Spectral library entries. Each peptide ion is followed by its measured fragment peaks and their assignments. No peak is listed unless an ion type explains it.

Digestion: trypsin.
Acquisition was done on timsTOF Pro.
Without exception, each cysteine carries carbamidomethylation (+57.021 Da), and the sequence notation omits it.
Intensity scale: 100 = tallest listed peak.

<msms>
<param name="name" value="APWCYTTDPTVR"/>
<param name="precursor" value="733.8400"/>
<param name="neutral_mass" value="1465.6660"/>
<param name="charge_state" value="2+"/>
<productMz>1466.671 1395.630 1298.573 1112.505 995.390 952.470 789.406 761.299 688.360 678.269 587.313 556.756 515.205 472.285 444.171 355.174 274.187</productMz>
<I>100 39 16 26 10 31 24 2 6 2 7 2 8 29 4 2 1</I>
<annotation>"prec" "y11" "y10" "y9" "b8" "y8" "y7" "b6-H2O" "y6" "b5" "y5" "y9 2+" "b4" "y4" "internal PWC" "b3" "y2"</annotation>
</msms>
ID confidence: confident

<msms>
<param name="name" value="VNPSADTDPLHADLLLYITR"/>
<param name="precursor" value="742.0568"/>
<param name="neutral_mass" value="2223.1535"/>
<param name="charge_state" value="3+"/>
<productMz>2011.040 1913.987 1826.957 1755.923 1424.822 1214.693 1077.622 1006.587 997.024 891.559 665.395 587.226 552.318 469.242</productMz>
<I>100 8 12 11 11 5 7 6 3 2 6 6 5 1</I>
<annotation>"y18" "y17" "y16" "y15" "y12" "y10" "y9" "y8" "y18-H2O 2+" "y7" "y5" "internal PSADTD" "y4" "b5"</annotation>
</msms>
ID confidence: confident